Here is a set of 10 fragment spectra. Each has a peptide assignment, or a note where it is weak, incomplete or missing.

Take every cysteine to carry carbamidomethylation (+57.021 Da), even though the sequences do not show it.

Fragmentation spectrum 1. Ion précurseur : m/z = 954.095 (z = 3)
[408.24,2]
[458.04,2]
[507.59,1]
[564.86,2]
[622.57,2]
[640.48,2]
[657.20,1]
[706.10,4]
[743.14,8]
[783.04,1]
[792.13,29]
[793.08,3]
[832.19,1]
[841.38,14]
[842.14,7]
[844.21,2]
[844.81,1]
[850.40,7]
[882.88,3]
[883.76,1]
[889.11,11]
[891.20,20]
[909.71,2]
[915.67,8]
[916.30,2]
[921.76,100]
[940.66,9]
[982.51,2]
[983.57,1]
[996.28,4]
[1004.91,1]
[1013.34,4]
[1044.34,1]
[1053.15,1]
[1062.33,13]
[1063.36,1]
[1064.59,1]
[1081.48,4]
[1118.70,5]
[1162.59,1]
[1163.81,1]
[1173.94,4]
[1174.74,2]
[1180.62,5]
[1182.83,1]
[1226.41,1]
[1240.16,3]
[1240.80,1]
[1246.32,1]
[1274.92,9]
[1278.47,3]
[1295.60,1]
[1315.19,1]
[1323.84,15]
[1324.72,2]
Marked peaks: 408.24 is y7^2 | 458.04 is y8^2 | 706.10 is y12^2 | 743.14 is y14-H3PO4^2 | 792.13 is y14^2 | 841.38 is y15^2 | 891.20 is y16^2 | 921.76 is parent-H3PO4^3 | 940.66 is y17^2 | 982.51 is b9-H3PO4 | 983.57 is b9-H3PO4 13C | 1062.33 is y19^2 or b9-H2O | 1081.48 is b10-H3PO4 | 1180.62 is b11-H3PO4 | 1240.16 is y22^2 | 1274.92 is y23-H3PO4^2 | 1278.47 is b11 | 1323.84 is y23^2
Shortlist:
#1 TLS[+79.9663]DQLNEVVVGDS[+79.9663]DDVVSSNVRPR (85%)
#2 T[+79.9663]LSDQLNEVVVGDS[+79.9663]DDVVSSNVRPR (10%)
Too few site-determining ions to place the modification firmly.

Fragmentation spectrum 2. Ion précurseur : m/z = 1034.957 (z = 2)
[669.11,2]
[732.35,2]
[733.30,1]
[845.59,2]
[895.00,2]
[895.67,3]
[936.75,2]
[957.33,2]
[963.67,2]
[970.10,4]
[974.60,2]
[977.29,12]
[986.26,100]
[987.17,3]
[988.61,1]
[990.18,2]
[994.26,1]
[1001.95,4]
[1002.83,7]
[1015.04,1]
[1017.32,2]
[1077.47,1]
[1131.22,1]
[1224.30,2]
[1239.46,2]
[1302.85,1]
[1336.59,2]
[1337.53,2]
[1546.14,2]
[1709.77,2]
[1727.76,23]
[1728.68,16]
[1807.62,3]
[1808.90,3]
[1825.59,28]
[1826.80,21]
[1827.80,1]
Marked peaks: 669.11 is b8-H3PO4 | 732.35 is y8 | 895.00 is y19^2 | 957.33 is y10-NH3 | 986.26 is parent-H3PO4^2 | 1224.30 is b12 | 1239.46 is b13-H3PO4 | 1337.53 is b13 | 1727.76 is b19-H3PO4 | 1728.68 is b19-H3PO4 13C | 1807.62 is b19-H2O | 1808.90 is b19-NH3 | 1825.59 is b19
Shortlist:
#1 [+42.0106]-AS[+79.9663]GGGEADKSLEIGSGTADPK (75%)
#2 [+42.0106]-ASGGGEADKS[+79.9663]LEIGSGTADPK (15%)
Too few site-determining ions to place the modification firmly.

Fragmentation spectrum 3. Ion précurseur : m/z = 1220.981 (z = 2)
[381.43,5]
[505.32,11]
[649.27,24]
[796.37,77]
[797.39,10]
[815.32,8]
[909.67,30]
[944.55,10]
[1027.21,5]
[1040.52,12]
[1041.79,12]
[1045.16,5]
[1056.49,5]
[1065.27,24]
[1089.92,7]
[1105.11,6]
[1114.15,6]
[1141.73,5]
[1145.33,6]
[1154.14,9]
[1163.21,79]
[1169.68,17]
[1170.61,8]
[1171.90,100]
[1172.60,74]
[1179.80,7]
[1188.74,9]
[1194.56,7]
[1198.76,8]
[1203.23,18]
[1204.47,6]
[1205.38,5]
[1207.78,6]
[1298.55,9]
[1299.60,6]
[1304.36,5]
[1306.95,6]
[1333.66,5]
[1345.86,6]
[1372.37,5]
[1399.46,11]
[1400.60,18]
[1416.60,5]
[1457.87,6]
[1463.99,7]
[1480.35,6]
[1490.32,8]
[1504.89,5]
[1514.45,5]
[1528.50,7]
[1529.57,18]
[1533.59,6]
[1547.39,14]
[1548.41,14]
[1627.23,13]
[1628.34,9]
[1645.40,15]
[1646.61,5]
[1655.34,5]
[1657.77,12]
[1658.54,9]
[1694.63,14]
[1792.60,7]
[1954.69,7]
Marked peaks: 505.32 is y5 | 649.27 is y7 | 796.37 is y8 | 797.39 is y8 13C | 815.32 is b8-H3PO4 | 909.67 is y9 | 944.55 is b9-H3PO4 | 1040.52 is y10 | 1041.79 is y18^2 | 1045.16 is b10-H3PO4 | 1065.27 is y20-H3PO4^2 | 1105.11 is y20-H2O^2 | 1114.15 is y20^2 | 1169.68 is y11 | 1170.61 is y11 13C | 1171.90 is parent-H3PO4^2 | 1298.55 is y12 | 1299.60 is y12 13C | 1399.46 is y13 | 1514.45 is b13-H2O | 1528.50 is y14 | 1547.39 is b14-H3PO4 | 1548.41 is b14-H3PO4 13C | 1645.40 is b14 | 1657.77 is y15 | 1694.63 is b15-H3PO4 | 1792.60 is b15
Shortlist:
#1 VDGSES[+79.9663]EEETEEMIFGSSEAAK (70%)
#2 VDGS[+79.9663]ESEEETEEMIFGSSEAAK (30%)
Too few site-determining ions to place the modification firmly.

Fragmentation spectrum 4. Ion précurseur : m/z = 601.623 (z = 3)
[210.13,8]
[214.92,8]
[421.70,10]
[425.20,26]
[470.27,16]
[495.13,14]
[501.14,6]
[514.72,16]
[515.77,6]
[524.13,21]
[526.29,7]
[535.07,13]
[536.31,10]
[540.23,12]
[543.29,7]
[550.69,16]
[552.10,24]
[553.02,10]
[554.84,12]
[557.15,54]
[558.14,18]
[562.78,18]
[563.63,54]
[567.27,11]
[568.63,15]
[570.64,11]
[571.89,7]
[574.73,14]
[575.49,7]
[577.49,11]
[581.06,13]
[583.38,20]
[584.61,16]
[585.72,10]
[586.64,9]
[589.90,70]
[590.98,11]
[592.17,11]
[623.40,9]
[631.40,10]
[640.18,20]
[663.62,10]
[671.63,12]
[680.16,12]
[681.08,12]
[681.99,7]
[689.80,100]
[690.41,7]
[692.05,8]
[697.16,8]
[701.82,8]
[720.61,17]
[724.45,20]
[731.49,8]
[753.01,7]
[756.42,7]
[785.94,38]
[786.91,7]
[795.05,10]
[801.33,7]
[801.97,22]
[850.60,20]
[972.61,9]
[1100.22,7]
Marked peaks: 214.92 is b2 | 425.20 is y3 | 524.13 is y4 | 540.23 is b10^2 | 550.69 is y9^2 | 623.40 is y5 | 631.40 is b12-H2O^2 | 640.18 is b12^2 | 689.80 is b13^2 | 724.45 is y6 | 731.49 is b14-H3PO4^2 | 785.94 is y14-H2O^2 | 795.05 is y14^2 | 972.61 is y8
Shortlist:
#1 DVSSNTVQTFTVVT[+79.9663]PK (90%)

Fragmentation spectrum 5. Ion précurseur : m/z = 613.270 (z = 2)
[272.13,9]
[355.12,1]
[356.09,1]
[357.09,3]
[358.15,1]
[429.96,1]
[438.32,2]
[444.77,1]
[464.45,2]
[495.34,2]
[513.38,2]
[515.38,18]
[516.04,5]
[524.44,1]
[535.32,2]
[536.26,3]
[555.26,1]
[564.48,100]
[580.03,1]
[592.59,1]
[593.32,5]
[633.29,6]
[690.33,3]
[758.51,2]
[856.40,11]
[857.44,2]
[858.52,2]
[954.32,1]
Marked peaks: 272.13 is y2 | 438.32 is y4-H3PO4 | 495.34 is b5-H3PO4 | 535.32 is y5-H3PO4 | 536.26 is y4 | 564.48 is parent-H3PO4^2 | 593.32 is b5 | 633.29 is y5 | 690.33 is b6 | 856.40 is b8-H3PO4 | 857.44 is b8-H3PO4 13C
Shortlist:
#1 SLS[+79.9663]PKPPS[+79.9663]PR (90%)
#2 S[+79.9663]LSPKPPS[+79.9663]PR (5%)
Too few site-determining ions to place the modification firmly.

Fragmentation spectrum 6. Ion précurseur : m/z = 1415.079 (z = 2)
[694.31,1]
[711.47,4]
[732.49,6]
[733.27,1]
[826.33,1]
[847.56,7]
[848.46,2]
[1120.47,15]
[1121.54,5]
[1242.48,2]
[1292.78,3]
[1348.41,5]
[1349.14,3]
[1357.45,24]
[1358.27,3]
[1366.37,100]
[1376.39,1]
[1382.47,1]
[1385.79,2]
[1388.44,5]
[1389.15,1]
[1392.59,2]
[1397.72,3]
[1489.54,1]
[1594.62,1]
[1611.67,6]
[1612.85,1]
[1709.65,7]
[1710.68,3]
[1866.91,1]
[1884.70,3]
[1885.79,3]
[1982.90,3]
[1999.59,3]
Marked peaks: 711.47 is y6 | 732.49 is b6 | 847.56 is b7 | 848.46 is b7 13C | 1120.47 is b10 | 1121.54 is b10 13C | 1242.48 is y11 | 1366.37 is parent-H3PO4^2 | 1392.59 is y12-NH3 | 1489.54 is b14-H3PO4 | 1611.67 is y15-H3PO4 | 1612.85 is y15-H3PO4 13C | 1709.65 is y15 | 1710.68 is y15 13C | 1884.70 is y18-H3PO4 | 1885.79 is y18-H3PO4 13C | 1982.90 is y18
Shortlist:
#1 RSFLLDDASDGNES[+79.9663]GTEEDQSAFMK (85%)
#2 RSFLLDDASDGNESGT[+79.9663]EEDQSAFMK (5%)
Too few site-determining ions to place the modification firmly.

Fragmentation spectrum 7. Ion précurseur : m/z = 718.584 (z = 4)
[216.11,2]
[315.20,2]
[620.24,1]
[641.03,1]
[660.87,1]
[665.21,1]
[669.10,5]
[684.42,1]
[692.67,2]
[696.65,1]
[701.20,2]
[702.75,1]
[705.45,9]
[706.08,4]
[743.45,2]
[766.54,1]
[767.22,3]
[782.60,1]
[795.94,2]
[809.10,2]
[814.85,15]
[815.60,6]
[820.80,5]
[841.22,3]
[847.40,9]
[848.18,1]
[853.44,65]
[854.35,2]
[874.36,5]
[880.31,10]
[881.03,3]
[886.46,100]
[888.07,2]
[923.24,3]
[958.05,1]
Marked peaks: 216.11 is b2 | 795.94 is y21^3 | 814.85 is y22^3 | 847.40 is y23-H2O^3 or y23-NH3^3 | 853.44 is y23^3 | 880.31 is y24-H2O^3 | 886.46 is y24^3
Shortlist:
#1 SQVDGSTEQS[+79.9663]PKLESASSTEPEELKK (20%)
#2 SQVDGSTEQSPKLES[+79.9663]ASSTEPEELKK (10%)
#3 SQVDGSTEQSPKLESAS[+79.9663]STEPEELKK (10%)
#4 SQVDGSTEQSPKLESASS[+79.9663]TEPEELKK (10%)
#5 another sequence or form (50%)
Too few site-determining ions to place the modification firmly.

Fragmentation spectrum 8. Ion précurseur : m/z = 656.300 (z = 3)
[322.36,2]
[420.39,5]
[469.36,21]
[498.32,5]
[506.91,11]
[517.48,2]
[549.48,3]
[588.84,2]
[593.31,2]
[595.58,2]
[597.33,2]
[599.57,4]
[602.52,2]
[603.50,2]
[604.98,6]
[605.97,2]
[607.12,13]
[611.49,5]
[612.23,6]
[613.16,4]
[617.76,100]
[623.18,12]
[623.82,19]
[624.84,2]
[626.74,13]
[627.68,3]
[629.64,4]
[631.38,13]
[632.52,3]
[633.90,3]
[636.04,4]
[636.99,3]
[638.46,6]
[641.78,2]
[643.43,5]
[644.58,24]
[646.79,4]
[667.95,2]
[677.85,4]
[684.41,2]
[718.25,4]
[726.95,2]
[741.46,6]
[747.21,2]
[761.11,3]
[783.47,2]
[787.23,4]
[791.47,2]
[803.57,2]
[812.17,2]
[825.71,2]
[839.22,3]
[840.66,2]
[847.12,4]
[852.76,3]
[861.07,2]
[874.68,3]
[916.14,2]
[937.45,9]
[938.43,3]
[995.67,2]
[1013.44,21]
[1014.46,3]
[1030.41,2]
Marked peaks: 469.36 is y9^2 | 498.32 is b4-NH3 | 506.91 is b8-H2O^2 | 623.82 is parent-H3PO4^3 | 643.43 is y7-H3PO4 | 644.58 is b5 | 684.41 is y6 | 726.95 is y13^2 | 741.46 is y7 | 937.45 is y9 | 938.43 is y9 13C | 1013.44 is b8-NH3 | 1014.46 is b8-NH3 13C
Shortlist:
#1 QQEEERTEPVGSS[+79.9663]ALAR (65%)
#2 QQEEERTEPVGS[+79.9663]SALAR (35%)
Too few site-determining ions to place the modification firmly.

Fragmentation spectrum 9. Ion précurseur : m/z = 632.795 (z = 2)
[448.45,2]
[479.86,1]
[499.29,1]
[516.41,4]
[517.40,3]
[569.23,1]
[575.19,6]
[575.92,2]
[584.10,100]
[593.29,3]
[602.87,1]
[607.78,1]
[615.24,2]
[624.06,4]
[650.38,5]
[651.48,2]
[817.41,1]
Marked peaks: 584.10 is parent-H3PO4^2 | 624.06 is parent-H2O^2 | 650.38 is y6 | 651.48 is y6 13C
Shortlist:
#1 YRKS[+79.9663]PTYGGR (90%)

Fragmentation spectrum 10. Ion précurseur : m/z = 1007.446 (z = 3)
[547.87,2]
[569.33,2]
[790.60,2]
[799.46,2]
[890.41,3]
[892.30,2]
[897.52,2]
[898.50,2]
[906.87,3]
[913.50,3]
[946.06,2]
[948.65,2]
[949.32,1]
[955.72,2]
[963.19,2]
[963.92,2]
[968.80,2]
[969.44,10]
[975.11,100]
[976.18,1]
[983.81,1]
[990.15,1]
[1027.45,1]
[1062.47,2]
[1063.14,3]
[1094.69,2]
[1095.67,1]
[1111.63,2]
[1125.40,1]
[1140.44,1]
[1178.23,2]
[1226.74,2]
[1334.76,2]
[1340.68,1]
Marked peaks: 890.41 is y24^3 | 906.87 is b18-H3PO4^2 | 913.50 is y25-H3PO4^3 | 955.72 is b18^2 | 975.11 is parent-H3PO4^3 | 1062.47 is y19^2
Shortlist:
#1 GQS[+79.9663]SREGDVELGEQQGGDQGLEDFFKK (55%)
#2 GQSS[+79.9663]REGDVELGEQQGGDQGLEDFFKK (35%)
Too few site-determining ions to place the modification firmly.

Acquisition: The sample was taken from Arabidopsis thaliana. Phosphoproteome analysis of Arabidopsis guard cell protoplasts from wild type and phot1-5 phot2-1 mutant, kept under red light with or without a blue light pulse. The aim is to find which H+-ATPase sites are phosphorylated in response to blue light in a phototropin-dependent way. Guard cell protoplasts, TCA precipitation, urea lysis, reduction/alkylation, Lys-C/trypsin digestion, HAMMOC titania phosphopeptide enrichment, nanoLC C18 (80 min gradient), LTQ-Orbitrap DDA. Enzyme used for proteolysis: trypsin. Acquisition was done on LTQ Orbitrap. Fragments were measured at unit resolution, so match them within 0.5 m/z.